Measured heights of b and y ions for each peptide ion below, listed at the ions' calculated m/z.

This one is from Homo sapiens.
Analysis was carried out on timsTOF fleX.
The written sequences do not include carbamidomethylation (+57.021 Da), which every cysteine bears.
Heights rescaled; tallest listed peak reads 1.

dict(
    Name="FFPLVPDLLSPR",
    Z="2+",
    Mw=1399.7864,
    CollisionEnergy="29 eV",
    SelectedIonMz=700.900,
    mzs=[295.1441, 392.1969, 505.2809, 585.3719, 604.3494, 700.3988, 701.4021, 797.4516, 896.5200, 1009.6041, 1042.5972, 1106.6569],
    intensities=[0.63, 1.00, 0.47, 0.88, 0.24, 0.67, 0.63, 0.71, 0.27, 0.74, 0.40, 0.68],
    ion=["b2", "b3", "b4", "y5", "b5", "y6", "b6", "y7", "y8", "y9", "b9", "y10"]
)

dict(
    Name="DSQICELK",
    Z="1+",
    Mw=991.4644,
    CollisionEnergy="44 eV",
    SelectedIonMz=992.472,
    mzs=[331.1248, 444.2089, 549.2701, 604.2396, 662.3542, 733.2821, 790.4128, 846.3662, 877.4448],
    intensities=[0.55, 1.00, 0.78, 0.74, 0.52, 0.81, 0.44, 0.79, 0.43],
    ion=["b3", "b4", "y4", "b5", "y5", "b6", "y6", "b7", "y7"]
)

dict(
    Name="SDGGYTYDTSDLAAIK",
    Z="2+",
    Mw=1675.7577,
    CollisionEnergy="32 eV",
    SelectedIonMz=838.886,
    mzs=[317.1092, 402.2711, 480.1725, 581.2202, 717.4141, 744.2835, 818.4618, 859.3105, 933.4888, 1047.3901, 1096.5521, 1162.4171, 1197.5997, 1346.5383],
    intensities=[0.97, 0.45, 0.54, 0.25, 0.57, 0.36, 0.68, 0.08, 0.77, 1.00, 0.50, 0.18, 0.41, 0.40],
    ion=["b4", "y4", "b5", "b6", "y7", "b7", "y8", "b8", "y9", "b10", "y10", "b11", "y11", "b13"]
)